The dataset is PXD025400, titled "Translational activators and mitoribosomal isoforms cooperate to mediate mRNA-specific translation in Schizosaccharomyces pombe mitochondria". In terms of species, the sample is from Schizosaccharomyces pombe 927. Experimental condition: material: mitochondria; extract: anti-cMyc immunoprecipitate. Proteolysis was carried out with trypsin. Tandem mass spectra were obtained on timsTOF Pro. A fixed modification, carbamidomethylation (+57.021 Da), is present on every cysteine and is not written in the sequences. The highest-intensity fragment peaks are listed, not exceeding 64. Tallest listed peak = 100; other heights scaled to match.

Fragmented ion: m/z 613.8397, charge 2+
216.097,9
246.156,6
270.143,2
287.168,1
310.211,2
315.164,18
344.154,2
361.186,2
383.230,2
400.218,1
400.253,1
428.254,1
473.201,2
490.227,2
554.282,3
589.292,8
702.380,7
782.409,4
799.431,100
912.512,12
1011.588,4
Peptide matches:
* TNVIPIVEDAR, very strong
Modified residues: none; Formula: C53H91N15O18; Calculated monoisotopic mass: 1225.6667 Da; Precursor mass error: -1.5 ppm; Intensity explained: 98%; Bond coverage: 8 of 10; Protein match: rRNA 2'-O-methyltransferase fibrillarin (fib1, P35551); Organism: Schizosaccharomyces pombe; Precursor neutral mass: 1225.665 Da; Residues the ladder does not order: T1-N2, A10-R11
Assigned peaks: 216.097 -> b2; 246.156 -> y2; 287.168 -> a3; 310.211 -> internal VIP; 315.164 -> b3; 344.154 -> y3-NH3; 361.186 -> y3; 400.218 -> y7++; 400.253 -> a4; 428.254 -> b4; 473.201 -> y4-NH3; 490.227 -> y4; 554.282 -> internal PIVED; 589.292 -> y5; 702.380 -> y6; 782.409 -> y7-NH3; 799.431 -> y7; 912.512 -> y8; 1011.588 -> y9